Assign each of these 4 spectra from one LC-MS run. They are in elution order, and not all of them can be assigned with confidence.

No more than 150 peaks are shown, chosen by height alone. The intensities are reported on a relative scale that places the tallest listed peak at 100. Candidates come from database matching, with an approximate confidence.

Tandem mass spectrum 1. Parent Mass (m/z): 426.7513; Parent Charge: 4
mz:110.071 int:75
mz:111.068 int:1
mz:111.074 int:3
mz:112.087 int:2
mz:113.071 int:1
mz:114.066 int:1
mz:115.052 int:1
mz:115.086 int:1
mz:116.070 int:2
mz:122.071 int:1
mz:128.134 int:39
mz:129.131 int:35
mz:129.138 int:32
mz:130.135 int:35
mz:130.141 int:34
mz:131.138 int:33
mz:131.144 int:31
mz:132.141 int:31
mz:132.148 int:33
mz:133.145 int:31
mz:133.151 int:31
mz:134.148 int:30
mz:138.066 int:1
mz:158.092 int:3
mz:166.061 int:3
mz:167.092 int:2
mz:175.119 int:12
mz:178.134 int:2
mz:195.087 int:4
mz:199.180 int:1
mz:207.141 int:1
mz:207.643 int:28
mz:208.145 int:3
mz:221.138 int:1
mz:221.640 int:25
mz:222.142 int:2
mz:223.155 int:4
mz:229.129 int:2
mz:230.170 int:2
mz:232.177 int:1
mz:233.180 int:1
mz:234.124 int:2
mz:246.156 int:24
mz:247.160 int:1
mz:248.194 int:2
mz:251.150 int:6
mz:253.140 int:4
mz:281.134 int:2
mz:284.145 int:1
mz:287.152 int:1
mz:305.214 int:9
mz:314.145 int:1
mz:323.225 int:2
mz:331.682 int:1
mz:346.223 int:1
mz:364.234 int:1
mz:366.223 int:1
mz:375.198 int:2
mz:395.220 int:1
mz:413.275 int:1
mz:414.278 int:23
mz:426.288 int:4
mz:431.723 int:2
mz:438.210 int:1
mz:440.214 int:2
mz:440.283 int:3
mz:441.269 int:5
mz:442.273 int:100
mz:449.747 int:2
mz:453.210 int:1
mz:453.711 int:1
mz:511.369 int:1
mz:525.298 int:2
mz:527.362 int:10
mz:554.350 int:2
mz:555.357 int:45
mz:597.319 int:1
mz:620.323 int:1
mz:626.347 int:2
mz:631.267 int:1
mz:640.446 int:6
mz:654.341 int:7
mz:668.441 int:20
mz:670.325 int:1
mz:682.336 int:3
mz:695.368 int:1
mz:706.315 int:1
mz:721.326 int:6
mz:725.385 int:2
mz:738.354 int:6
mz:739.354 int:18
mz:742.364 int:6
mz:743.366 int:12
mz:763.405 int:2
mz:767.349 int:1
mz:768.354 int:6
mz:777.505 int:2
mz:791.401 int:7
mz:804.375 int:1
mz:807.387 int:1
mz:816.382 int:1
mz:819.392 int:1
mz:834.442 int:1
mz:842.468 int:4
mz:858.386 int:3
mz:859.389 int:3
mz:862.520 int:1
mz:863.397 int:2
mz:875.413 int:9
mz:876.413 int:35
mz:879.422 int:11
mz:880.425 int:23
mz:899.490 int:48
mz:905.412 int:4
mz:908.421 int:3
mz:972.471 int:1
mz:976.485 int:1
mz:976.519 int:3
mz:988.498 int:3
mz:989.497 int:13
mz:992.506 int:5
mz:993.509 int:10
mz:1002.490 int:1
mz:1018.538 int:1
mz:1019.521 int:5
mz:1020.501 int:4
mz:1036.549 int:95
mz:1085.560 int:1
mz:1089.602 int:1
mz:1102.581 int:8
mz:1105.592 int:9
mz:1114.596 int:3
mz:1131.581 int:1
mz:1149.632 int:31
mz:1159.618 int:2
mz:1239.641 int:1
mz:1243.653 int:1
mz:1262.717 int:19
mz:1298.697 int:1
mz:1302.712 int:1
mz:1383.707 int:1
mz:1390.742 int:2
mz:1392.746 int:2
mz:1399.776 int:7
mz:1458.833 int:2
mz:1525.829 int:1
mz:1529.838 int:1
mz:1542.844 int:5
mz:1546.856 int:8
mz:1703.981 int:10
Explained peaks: 842.468 = y4, 899.490 = y5 +G, 1036.549 = y6 +H, 1149.632 = y7 +L, 555.357 = b2 +[TMTpro]-IH, 668.441 = b3 +L, 862.520 = b5 +HG, 1019.521 = y6-NH3, 527.362 = a2, 640.446 = a3, 1703.981 = precursor, 110.071 = imm(H), 305.214 = tag ion, 128.134 = reporter ion, 129.131 = reporter ion, 129.138 = reporter ion, 130.135 = reporter ion, 130.141 = reporter ion, 131.138 = reporter ion, 131.144 = reporter ion, 132.141 = reporter ion, 132.148 = reporter ion, 133.145 = reporter ion, 133.151 = reporter ion, 134.148 = reporter ion, 111.074 = imm(H) 13C
Putative peptide: [TMTpro]-IHLHGNNYK[TMTpro] - likely, 65%; [TMTpro]-HILHGNNYK[TMTpro] - long shot, 10%; other - long shot, 25%
These differ by one swap of neighbours.
Observed mass: 1702.976 Da

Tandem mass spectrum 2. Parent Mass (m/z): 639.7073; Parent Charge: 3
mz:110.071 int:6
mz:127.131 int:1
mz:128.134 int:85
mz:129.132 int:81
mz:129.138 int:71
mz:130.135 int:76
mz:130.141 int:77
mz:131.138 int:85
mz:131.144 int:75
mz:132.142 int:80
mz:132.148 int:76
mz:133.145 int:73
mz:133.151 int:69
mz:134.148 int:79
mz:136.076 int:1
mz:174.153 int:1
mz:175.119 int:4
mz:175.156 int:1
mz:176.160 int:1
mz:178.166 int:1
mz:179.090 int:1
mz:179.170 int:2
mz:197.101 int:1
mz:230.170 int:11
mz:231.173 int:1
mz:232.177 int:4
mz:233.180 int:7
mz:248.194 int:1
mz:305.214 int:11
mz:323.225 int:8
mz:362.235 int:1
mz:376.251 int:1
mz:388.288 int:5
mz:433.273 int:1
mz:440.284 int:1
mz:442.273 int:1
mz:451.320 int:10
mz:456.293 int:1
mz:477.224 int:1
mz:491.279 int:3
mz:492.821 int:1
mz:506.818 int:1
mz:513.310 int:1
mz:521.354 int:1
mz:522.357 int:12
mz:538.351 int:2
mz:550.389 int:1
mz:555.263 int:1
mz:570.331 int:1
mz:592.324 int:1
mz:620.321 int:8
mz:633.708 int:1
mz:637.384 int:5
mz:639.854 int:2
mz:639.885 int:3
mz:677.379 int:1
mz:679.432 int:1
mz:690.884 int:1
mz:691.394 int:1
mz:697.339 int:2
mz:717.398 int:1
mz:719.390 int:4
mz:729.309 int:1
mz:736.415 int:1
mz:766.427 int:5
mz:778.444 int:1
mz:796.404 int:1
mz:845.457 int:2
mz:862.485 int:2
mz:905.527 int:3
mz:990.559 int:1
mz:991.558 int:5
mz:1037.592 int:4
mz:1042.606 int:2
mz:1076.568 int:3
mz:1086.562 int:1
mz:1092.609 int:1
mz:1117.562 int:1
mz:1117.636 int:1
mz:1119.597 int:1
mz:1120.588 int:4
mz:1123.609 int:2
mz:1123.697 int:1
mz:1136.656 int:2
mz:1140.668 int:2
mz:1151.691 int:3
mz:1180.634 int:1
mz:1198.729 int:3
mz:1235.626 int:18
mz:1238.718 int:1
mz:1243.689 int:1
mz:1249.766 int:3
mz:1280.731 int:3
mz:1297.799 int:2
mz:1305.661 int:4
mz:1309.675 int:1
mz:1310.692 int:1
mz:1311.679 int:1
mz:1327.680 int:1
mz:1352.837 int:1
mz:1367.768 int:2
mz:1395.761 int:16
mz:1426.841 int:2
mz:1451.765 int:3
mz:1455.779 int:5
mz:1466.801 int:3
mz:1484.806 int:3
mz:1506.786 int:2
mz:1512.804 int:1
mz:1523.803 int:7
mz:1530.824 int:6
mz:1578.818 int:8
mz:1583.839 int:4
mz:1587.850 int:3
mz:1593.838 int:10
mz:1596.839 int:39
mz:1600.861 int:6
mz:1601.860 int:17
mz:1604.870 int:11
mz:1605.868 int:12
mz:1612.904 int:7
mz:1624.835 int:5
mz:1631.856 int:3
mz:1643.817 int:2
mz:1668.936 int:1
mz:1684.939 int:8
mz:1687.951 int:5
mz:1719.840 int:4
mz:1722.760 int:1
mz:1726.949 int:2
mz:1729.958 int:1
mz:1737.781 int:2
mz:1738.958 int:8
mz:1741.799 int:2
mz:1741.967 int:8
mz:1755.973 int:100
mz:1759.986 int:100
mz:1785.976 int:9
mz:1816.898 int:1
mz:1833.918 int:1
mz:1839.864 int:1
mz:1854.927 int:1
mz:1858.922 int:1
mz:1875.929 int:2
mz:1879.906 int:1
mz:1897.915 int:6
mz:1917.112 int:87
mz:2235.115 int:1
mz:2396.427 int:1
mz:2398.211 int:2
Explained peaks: 451.320 = y1 +K[TMTpro], 522.357 = y2 +A, 637.384 = y3 +D, 766.427 = y4 +E, 1198.729 = y5 +K[TMTpro], 1297.799 = y6 +V, 433.273 = y6(3+), 1426.841 = y7 +E, 778.444 = y8(2+) +E, 362.235 = b1 +[TMTpro]-G, 491.279 = b2 +E, 620.321 = b3 +E, 719.390 = b4 +V, 1151.691 = b5 +K[TMTpro], 1280.731 = b6 +E, 1395.761 = b7 +D, 1466.801 = b8 +A, 592.324 = a3, 691.394 = a4, 1123.697 = a5, 1367.768 = a7, 633.708 = precursor-H2O(3+), 1917.112 = precursor, 305.214 = tag ion, 127.131 = reporter ion, 128.134 = reporter ion, 129.132 = reporter ion, 129.138 = reporter ion, 130.135 = reporter ion, 130.141 = reporter ion, 131.138 = reporter ion, 131.144 = reporter ion, 132.142 = reporter ion, 132.148 = reporter ion, 133.145 = reporter ion, 133.151 = reporter ion, 134.148 = reporter ion
Putative peptide: [TMTpro]-GEEVK[TMTpro]EDAK[TMTpro] - very likely, 90%
Organism: Rattus norvegicus
Observed mass: 1916.100 Da

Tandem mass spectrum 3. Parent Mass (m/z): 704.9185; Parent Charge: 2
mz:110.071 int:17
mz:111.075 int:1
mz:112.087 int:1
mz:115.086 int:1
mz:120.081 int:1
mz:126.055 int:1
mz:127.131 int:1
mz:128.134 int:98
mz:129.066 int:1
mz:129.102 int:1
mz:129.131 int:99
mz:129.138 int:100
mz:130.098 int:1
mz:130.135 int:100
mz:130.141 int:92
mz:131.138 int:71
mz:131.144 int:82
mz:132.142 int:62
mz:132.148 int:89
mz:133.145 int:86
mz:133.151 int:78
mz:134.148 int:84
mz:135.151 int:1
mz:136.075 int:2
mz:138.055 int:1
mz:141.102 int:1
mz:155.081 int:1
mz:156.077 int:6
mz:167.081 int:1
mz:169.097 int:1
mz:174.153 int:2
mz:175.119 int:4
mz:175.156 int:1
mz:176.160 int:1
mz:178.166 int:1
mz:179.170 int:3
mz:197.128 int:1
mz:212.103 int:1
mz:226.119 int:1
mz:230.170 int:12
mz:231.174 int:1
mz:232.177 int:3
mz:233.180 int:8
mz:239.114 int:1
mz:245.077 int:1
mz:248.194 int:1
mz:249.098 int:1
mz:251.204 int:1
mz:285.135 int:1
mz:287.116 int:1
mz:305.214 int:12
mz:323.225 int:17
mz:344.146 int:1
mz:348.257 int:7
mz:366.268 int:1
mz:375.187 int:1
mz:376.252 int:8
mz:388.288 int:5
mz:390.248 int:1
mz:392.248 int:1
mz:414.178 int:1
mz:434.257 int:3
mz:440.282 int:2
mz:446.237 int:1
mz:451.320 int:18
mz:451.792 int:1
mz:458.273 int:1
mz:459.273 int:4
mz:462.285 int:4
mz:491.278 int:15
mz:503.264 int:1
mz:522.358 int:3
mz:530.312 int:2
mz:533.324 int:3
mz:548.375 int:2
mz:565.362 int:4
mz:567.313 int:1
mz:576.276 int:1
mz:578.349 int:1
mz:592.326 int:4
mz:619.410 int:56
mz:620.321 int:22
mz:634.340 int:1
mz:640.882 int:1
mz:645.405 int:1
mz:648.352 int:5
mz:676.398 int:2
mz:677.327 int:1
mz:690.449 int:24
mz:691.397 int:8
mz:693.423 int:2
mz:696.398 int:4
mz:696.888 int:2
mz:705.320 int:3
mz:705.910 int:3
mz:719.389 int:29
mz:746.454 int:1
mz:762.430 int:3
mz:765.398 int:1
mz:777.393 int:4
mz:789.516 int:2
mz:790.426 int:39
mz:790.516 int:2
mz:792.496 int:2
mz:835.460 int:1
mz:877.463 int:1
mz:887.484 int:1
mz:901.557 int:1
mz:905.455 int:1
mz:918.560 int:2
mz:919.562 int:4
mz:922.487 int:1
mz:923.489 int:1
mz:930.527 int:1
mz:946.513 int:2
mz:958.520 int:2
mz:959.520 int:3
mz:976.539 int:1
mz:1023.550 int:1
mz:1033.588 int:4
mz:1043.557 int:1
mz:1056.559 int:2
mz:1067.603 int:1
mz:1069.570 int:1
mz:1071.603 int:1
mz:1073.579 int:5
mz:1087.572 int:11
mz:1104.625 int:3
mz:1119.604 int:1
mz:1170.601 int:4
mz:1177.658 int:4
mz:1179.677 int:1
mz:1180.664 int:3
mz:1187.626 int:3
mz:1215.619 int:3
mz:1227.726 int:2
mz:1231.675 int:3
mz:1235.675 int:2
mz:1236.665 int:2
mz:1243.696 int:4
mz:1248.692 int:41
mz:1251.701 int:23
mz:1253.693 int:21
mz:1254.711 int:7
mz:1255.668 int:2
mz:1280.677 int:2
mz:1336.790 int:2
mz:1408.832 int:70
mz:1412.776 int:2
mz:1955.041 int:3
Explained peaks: 451.320 = y1 +K[TMTpro], 522.358 = y2 +A, 619.410 = y3 +P, 690.449 = y4 +A, 789.516 = y5 +V, 918.560 = y6 +E, 1033.588 = y7 +D, 376.252 = b1 +[TMTpro]-A, 491.278 = b2 +D, 620.321 = b3 +E, 719.389 = b4 +V, 790.426 = b5 +A, 887.484 = b6 +P, 958.520 = b7 +A, 348.257 = a1, 592.326 = a3, 691.397 = a4, 762.430 = a5, 930.527 = a7, 696.398 = precursor-NH3(2+), 1408.832 = precursor, 344.146 = internal-DEV, 305.214 = tag ion, 127.131 = reporter ion, 128.134 = reporter ion, 129.131 = reporter ion, 129.138 = reporter ion, 130.135 = reporter ion, 130.141 = reporter ion, 131.138 = reporter ion, 131.144 = reporter ion, 132.142 = reporter ion, 132.148 = reporter ion, 133.145 = reporter ion, 133.151 = reporter ion, 134.148 = reporter ion, 135.151 = reporter ion
Putative peptide: [TMTpro]-ADEVAPAK[TMTpro] - near certain, 99%
Organism: Rattus norvegicus
Observed mass: 1407.822 Da

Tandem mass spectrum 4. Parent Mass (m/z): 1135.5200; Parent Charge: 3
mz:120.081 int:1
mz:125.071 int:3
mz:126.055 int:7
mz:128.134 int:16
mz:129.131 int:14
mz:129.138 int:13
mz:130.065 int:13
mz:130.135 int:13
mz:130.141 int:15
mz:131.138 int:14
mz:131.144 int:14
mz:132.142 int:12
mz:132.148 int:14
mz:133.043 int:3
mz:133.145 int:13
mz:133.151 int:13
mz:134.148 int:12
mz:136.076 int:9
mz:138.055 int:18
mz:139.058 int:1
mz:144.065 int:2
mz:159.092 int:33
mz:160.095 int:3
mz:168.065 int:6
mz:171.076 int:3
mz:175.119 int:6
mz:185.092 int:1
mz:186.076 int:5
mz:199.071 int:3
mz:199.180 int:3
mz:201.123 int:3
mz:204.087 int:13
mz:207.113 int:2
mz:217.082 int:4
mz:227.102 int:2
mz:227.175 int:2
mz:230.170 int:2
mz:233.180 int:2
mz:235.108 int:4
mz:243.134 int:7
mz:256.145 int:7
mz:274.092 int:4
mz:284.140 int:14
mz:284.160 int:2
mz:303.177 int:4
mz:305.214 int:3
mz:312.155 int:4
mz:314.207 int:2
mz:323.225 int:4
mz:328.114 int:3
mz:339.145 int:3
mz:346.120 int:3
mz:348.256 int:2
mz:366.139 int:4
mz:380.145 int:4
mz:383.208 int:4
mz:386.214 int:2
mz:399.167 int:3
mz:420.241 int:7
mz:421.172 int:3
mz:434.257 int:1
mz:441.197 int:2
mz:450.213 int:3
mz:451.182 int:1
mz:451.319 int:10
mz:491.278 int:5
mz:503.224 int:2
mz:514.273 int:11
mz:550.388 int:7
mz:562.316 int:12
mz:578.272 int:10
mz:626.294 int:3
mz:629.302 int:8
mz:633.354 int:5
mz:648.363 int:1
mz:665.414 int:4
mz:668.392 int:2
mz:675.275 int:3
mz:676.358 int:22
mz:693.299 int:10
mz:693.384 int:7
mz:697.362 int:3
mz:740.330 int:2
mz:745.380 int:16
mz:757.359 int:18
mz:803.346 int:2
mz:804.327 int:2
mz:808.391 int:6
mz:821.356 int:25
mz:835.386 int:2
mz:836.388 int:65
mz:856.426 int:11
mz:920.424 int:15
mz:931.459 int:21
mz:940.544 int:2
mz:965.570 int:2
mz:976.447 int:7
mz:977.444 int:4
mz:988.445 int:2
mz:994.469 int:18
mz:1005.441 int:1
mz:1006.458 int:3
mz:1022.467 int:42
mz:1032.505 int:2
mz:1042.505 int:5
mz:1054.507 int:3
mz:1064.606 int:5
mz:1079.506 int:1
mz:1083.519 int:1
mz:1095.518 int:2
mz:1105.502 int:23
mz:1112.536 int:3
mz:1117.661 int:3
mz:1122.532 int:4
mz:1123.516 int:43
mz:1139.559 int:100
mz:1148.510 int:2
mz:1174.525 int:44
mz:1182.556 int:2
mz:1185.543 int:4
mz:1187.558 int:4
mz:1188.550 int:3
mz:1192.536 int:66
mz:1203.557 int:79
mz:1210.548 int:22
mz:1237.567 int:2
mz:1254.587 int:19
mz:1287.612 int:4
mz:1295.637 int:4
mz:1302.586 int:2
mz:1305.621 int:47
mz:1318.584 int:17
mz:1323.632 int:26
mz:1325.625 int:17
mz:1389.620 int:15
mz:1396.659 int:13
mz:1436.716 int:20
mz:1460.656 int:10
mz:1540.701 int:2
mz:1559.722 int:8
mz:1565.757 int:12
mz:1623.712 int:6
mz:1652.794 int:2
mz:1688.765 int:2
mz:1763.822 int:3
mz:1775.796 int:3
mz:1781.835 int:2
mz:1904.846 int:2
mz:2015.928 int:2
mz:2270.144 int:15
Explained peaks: 175.119 = y1 +R, 303.177 = y2 +Q, 450.213 = y3 +M[Oxidation], 578.272 = y4 +Q, 693.299 = y5 +D, 821.356 = y6 +Q, 920.424 = y7 +V, 1203.557 = y9 +PW, 1318.584 = y10 +D, 1389.620 = y11 +A, 1460.656 = y12 +A, 1623.712 = y13 +Y, 420.241 = b1 +[TMTpro]-D, 491.278 = b2 +A, 562.316 = b3 +A, 676.358 = b4 +N, 836.388 = b5 +C[Carbamidomethyl], 1022.467 = b6 +W, 1123.516 = b7 +T, 1210.548 = b8 +S, 1323.632 = b9 +L, 1436.716 = b10 +L, 1565.757 = b11 +E, 1652.794 = b12 +S, 1781.835 = b13 +E, 2015.928 = b15 +YA, 386.214 = y3-CH4SO, 514.273 = y4-CH4SO, 629.302 = y5-CH4SO, 757.359 = y6-CH4SO, 803.346 = y6-H2O, 804.327 = y6-NH3, 856.426 = y7-CH4SO, 1042.505 = y8-CH4SO, 1139.559 = y9-CH4SO, 1185.543 = y9-H2O, 1254.587 = y10-CH4SO, 1325.625 = y11-CH4SO, 1396.659 = y12-CH4SO, 1559.722 = y13-CH4SO, 1688.765 = y14-CH4SO, 1775.796 = y15-CH4SO, 1904.846 = y16-CH4SO, 1005.441 = b6-NH3, 1105.502 = b7-H2O, 1192.536 = b8-H2O, 1305.621 = b9-H2O, 1763.822 = b13-H2O, 648.363 = a4, 808.391 = a5, 994.469 = a6, 1095.518 = a7, 1182.556 = a8, 1295.637 = a9, 199.071 = internal-ES-H2O, 199.180 = internal-LL-CO, 201.123 = internal-SL, 207.113 = internal-YA-CO, 217.082 = internal-ES, 227.175 = internal-LL, 235.108 = internal-YA, 243.134 = internal-LE, 256.145 = internal-PW-CO, 284.140 = internal-PW, 314.207 = internal-SLL, 346.120 = internal-ANC[Carbamidomethyl], 380.145 = internal-SEY, 383.208 = internal-PWV, 399.167 = internal-DPW, 421.172 = internal-YAAD, 451.182 = internal-SEYA, 626.294 = internal-PWVQD, 133.043 = imm(C(cam)), 136.076 = imm(Y), 159.092 = imm(W), 305.214 = tag ion, 128.134 = reporter ion, 129.131 = reporter ion, 129.138 = reporter ion, 130.135 = reporter ion, 130.141 = reporter ion, 131.138 = reporter ion, 131.144 = reporter ion, 132.142 = reporter ion, 132.148 = reporter ion, 133.145 = reporter ion, 133.151 = reporter ion, 134.148 = reporter ion, 160.095 = imm(W) 13C
Putative peptide: [TMTpro]-DAANC[Carbamidomethyl]WTSLLESEYAADPWVQDQM[Oxidation]QR - near certain, 99%
Organism: Rattus norvegicus
Observed mass: 3403.538 Da

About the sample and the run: Sample origin: Rattus norvegicus. Experimental condition: material: hippocampus; time: aged (70 weeks old at start); tmt mix: ethanol gavage and water gavage rats; fraction: 18. Proteins were proteolysed with trypsin. MS used: Q Exactive HF.